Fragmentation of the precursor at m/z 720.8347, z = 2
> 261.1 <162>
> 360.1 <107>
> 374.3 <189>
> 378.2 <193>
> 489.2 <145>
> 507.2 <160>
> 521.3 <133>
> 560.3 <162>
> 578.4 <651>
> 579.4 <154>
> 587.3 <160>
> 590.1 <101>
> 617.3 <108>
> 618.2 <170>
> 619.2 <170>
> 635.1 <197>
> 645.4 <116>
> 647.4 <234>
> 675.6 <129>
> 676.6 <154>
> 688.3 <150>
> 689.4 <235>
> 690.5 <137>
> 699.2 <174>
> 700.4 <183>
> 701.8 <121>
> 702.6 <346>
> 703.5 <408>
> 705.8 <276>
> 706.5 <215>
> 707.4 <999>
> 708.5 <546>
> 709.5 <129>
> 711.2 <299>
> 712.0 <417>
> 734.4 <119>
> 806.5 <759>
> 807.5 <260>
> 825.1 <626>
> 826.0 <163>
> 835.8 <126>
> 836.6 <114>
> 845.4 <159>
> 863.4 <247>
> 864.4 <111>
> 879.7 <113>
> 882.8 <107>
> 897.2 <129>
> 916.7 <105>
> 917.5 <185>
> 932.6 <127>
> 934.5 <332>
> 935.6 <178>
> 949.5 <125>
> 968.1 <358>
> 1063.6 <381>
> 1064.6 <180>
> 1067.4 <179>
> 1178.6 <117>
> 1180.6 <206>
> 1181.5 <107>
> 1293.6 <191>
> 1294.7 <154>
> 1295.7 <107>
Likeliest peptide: FN[Deamidated]DEQVEGFINK, 0.99
Modifications: deamidation on N2
Elemental formula: C64H93N15O23
Calculated mass: 1439.6569 Da
Bond coverage: 10 of 11
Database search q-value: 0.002
Observed mass: 1439.655 Da
Annotation: 261.1 = y2+, 374.3 = y3+, 521.3 = y4+, 578.4 = y5+, 707.4 = y6+, 806.5 = y7+, 934.5 = y8+, 1063.6 = y9+, 1178.6 = y10+, 590.1 = y10++, 1293.6 = y11+, 647.4 = y11++, 378.2 = b3+, 507.2 = b4+, 635.1 = b5+, 734.4 = b6+, 863.4 = b7+, 1067.4 = b9+, 1180.6 = b10+, 560.3 = y5-H2O+, 689.4 = y6-H2O+, 917.5 = y8-NH3+, 360.1 = b3-H2O+, 489.2 = b4-H2O+, 617.3 = b5-H2O+, 618.2 = b5-NH3+, 845.4 = b7-H2O+, 712.0 = parent-H2O++, 579.4 = y5+ isotope, 690.5 = y6-H2O+ isotope, 708.5 = y6+ isotope, 807.5 = y7+ isotope, 864.4 = b7+ isotope, 935.6 = y8+ isotope, 1064.6 = y9+ isotope, 1181.5 = b10+ isotope

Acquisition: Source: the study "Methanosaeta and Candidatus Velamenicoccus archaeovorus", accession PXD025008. Experimental condition: run type: fraction series; organism: Methanosaeta and Candidatus Velamenicoccus archaeovorus (enrichment culture); material: cells; medium: methanogenic medium with limonene as carbon source; fraction: gel slice 10. The enzyme used for digestion was trypsin. Precursors were fragmented using CID; instrument: LTQ Orbitrap Velos. Expect fragment mass errors of up to 0.5 m/z.